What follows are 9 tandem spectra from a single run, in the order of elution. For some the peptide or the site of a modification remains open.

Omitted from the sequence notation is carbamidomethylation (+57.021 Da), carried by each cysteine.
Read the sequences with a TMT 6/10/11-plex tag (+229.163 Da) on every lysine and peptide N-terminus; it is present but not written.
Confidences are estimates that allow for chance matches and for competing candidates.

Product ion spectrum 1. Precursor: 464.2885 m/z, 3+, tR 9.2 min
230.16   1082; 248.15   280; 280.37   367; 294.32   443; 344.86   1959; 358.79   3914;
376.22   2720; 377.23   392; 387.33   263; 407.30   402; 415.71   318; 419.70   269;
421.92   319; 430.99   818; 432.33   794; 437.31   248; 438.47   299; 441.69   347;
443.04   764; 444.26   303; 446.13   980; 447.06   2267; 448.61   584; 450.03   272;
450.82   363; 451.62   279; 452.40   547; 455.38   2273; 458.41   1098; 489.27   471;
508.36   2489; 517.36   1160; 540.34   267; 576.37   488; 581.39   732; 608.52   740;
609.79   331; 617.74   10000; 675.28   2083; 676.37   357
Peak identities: none made
Possible sequences: no reliable match

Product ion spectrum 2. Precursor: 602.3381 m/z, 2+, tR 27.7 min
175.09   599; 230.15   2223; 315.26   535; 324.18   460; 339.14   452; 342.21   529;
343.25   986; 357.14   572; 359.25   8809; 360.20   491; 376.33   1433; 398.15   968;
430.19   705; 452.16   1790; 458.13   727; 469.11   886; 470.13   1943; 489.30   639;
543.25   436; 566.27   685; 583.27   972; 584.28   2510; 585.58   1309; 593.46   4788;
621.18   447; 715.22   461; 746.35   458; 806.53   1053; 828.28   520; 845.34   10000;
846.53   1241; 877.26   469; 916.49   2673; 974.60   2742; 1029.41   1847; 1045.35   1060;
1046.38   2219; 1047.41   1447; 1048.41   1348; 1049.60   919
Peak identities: 175.09 -> y1, 359.25 -> y3, 621.18 -> y5, 806.53 -> y7, 877.26 -> y8, 398.15 -> b2, 469.11 -> b3, 583.27 -> b4, 845.34 -> b6, 916.49 -> b7, 1029.41 -> b8, 342.21 -> y3-NH3, 430.19 -> y8-H2O++, 566.27 -> b4-NH3, 828.28 -> b6-NH3, 593.46 -> prec-H2O++, 360.20 -> y3 13C, 846.53 -> b6 13C
Possible sequences:
1. PAANFDAIR	high
Molecular formula: C51[13C]4H87N14[15N]O15
Theoretical neutral mass: 1202.6611 Da
Explained intensity: 59%

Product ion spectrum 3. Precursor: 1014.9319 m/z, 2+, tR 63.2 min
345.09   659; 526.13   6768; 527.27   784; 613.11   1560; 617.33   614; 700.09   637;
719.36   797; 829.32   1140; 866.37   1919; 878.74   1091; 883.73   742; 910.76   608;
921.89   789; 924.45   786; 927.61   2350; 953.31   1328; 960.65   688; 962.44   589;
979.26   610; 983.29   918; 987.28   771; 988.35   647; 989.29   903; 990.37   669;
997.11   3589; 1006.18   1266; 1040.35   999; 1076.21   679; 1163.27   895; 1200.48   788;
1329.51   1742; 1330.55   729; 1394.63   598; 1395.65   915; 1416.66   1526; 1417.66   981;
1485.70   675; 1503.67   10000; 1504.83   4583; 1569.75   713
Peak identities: none made
Possible sequences: unassigned

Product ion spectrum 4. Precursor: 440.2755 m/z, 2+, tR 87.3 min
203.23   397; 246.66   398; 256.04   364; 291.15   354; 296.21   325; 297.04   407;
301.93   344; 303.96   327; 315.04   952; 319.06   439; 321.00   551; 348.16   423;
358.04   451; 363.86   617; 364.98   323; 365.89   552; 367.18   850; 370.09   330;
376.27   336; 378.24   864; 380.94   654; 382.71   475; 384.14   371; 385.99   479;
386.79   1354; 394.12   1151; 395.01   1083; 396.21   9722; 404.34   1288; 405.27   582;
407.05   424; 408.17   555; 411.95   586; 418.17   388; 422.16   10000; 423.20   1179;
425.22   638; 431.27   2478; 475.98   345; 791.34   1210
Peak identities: none made
Possible sequences: no confident match

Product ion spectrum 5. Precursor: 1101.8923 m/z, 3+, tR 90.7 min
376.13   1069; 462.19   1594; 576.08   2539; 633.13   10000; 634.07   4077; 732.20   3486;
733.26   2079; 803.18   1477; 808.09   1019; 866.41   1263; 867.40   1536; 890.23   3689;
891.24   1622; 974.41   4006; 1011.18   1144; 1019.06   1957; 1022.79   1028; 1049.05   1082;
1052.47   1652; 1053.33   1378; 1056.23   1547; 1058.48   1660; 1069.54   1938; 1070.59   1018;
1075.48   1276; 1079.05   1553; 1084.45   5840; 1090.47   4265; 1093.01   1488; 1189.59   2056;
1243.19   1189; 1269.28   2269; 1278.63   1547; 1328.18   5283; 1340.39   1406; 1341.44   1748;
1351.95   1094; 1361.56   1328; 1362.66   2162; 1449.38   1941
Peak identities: none made
Possible sequences: no confident match

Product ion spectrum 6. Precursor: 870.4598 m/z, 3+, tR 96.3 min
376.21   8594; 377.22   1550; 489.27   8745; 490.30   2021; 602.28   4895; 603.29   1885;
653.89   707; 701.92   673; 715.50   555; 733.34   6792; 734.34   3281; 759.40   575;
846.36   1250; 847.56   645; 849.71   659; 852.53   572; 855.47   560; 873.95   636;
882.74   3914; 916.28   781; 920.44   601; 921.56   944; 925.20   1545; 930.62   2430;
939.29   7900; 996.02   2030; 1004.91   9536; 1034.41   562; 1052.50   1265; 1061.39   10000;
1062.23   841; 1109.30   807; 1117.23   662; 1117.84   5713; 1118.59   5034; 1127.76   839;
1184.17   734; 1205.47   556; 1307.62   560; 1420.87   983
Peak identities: none made
Possible sequences: unassigned

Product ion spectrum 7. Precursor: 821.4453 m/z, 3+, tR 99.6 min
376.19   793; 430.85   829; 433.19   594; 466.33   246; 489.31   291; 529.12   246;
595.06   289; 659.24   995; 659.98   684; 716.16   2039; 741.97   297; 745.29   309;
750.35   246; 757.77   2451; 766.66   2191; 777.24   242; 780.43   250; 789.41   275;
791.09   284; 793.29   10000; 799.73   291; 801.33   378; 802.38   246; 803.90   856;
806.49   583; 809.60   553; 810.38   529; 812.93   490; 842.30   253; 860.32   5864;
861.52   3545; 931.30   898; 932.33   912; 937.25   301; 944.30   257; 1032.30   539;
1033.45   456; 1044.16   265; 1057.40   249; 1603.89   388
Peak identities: 376.19 -> y1, 433.19 -> y2, 860.32 -> y6, 430.85 -> y6++, 931.30 -> y7, 466.33 -> y7++, 1032.30 -> y8, 944.30 -> b7, 1057.40 -> b8, 659.24 -> b10++, 716.16 -> b11++, 766.66 -> b12++, 1044.16 -> b18++, 745.29 -> y5-H2O, 842.30 -> y6-H2O, 793.29 -> b13-H2O++, 757.77 -> b12-H2O++ or b12-NH3++
Possible sequences:
1. GTSLENLIMEITAPDSQGK	high
Molecular formula: C100[13C]8H182N24[15N]2O36S
Theoretical neutral mass: 2461.3140 Da
Explained intensity: 69%
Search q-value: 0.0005

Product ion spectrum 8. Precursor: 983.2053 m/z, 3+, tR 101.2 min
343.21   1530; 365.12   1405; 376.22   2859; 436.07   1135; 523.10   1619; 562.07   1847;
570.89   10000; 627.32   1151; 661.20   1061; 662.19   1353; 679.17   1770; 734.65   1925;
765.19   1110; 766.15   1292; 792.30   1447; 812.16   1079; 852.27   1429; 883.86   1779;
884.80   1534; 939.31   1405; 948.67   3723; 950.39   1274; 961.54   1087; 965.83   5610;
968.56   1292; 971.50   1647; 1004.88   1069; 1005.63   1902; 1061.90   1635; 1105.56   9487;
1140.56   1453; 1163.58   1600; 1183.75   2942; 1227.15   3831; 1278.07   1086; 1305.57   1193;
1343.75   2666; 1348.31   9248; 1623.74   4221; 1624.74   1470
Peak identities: none made
Possible sequences: unassigned

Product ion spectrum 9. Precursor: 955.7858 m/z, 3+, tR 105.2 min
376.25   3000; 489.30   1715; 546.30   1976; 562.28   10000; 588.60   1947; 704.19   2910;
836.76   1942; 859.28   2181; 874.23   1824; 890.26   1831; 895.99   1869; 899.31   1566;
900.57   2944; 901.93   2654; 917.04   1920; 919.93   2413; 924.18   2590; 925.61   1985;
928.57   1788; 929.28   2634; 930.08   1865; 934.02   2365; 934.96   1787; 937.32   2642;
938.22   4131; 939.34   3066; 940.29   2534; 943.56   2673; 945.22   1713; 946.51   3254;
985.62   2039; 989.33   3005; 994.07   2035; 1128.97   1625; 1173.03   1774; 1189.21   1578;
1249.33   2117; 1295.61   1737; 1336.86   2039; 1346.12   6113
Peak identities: none made
Possible sequences: no confident match

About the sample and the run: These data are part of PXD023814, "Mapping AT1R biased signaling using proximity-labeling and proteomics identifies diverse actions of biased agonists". Organism of origin: Homo sapiens. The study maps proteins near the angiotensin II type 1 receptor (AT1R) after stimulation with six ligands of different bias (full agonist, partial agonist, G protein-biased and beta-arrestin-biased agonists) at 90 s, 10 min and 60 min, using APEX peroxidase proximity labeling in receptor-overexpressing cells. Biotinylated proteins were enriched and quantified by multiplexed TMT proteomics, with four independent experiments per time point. Enzyme used for proteolysis: trypsin. MS2 fragmentation method: CID. Fragment m/z values are accurate only to about 0.5.